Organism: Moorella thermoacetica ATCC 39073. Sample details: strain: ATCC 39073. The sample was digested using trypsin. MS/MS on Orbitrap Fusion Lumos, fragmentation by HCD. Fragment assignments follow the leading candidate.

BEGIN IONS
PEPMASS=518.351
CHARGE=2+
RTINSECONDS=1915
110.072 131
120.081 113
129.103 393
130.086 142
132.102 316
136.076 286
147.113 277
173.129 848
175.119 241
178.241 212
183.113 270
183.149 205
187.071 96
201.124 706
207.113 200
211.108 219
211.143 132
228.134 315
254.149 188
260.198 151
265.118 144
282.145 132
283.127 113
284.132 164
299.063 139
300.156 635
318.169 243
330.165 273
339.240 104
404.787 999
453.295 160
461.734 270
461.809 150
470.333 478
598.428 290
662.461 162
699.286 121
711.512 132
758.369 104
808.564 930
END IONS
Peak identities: 129.10: y1-18, 130.09: y1-17, 147.11: y1, 211.11: b2-17, 228.13: b2, 260.20: y2, 339.24: internal PIK, 404.79: y7^2, 453.30: y8-17^2, 461.81: y8^2, 470.33: y4, 598.43: y5, 662.46: internal PIKPIL, 711.51: y6, 808.56: y7
Top candidate: LNPIKPILK (firm)
Mods: none | Explained intensity: 44% | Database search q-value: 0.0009